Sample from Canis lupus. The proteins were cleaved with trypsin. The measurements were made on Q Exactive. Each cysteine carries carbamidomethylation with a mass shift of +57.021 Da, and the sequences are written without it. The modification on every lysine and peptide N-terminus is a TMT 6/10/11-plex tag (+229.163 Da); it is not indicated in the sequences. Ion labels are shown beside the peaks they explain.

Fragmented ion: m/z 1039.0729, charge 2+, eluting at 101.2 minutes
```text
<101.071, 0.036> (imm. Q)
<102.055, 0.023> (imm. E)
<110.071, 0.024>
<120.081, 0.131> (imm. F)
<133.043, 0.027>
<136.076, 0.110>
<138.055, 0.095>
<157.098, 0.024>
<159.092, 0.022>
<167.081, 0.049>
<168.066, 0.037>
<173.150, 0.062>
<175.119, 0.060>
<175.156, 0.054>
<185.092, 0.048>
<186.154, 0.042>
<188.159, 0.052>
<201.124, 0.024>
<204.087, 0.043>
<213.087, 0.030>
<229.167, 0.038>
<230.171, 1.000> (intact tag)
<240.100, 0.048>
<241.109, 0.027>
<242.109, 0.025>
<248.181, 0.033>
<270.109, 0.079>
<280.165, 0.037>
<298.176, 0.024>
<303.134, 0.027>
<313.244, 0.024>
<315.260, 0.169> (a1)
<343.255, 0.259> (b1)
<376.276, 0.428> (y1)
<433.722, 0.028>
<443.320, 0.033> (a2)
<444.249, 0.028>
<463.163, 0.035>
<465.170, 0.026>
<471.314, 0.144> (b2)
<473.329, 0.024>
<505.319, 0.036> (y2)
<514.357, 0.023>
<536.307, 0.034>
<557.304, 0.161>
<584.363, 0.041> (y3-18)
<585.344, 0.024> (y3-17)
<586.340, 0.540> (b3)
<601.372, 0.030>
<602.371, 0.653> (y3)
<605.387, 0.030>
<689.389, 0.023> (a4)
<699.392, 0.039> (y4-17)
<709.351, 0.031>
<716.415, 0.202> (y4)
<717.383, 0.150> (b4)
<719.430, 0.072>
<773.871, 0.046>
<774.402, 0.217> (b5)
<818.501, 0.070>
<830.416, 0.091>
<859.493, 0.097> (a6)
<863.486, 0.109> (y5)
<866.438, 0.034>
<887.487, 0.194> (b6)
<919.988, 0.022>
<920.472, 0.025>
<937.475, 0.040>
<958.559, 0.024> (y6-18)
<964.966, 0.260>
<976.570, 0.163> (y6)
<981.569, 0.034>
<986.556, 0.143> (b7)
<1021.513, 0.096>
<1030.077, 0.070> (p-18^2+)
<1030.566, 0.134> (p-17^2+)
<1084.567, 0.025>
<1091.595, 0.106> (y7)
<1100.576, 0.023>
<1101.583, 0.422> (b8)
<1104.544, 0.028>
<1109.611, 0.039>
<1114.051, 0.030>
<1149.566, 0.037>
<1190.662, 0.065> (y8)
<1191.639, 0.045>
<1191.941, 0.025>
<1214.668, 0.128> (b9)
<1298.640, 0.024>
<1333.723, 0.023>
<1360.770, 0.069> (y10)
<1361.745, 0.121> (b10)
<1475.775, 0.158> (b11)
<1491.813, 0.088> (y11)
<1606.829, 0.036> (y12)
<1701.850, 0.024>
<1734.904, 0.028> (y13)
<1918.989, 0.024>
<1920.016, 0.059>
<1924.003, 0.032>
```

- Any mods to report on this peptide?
  None.

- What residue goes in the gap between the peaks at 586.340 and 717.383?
  That is a gap of 131.043, so it matches methionine (M) (residue mass 131.040).

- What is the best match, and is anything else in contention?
  LQDMGLVDLFNPEK (high)

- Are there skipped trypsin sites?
  No, none.

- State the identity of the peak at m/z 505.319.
  Ion: y2. m/z: 505.319. Corresponds to the last 2 residues (EK), charge 1+.

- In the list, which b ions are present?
  b1, b2, b3, b4, b5, b6, b7, b8, b9, b10 and b11.

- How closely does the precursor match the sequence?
  We calculate m/z 1039.0738, so the error is -0.9 ppm.